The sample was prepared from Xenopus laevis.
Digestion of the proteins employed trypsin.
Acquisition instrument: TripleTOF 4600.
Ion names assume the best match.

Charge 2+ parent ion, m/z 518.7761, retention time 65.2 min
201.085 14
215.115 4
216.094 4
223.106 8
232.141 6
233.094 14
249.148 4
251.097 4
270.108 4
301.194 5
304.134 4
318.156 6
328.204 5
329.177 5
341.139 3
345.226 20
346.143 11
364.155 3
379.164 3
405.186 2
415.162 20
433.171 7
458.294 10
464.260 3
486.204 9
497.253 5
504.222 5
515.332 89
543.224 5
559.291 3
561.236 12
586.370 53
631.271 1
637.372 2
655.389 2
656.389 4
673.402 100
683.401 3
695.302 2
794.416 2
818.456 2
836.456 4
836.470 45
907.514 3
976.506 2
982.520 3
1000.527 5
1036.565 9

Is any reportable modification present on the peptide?
No, none to report.

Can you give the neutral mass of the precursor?
Computed: 1035.538 Da. Method: (m/z − 1.00728) × 2.

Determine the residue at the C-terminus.
Arginine, i.e. R.

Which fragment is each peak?
y2 +GR 232.141, y3 +I 345.226, y5 +GL 515.332, y6 +A 586.370, y7 +S 673.402, y8 +Y 836.456, y9 +A 907.514, b2 +EA 201.085, b3 +Y 364.155, y2-NH3 215.115, y3-NH3 328.204, y7-H2O 655.389, y8-H2O 818.456, b3-H2O 346.143, b4-H2O 433.171, b6-H2O 561.236, internal YSAG 379.164

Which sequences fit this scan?
  EAYSAGLIGR (99%)

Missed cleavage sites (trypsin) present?
Count: 0.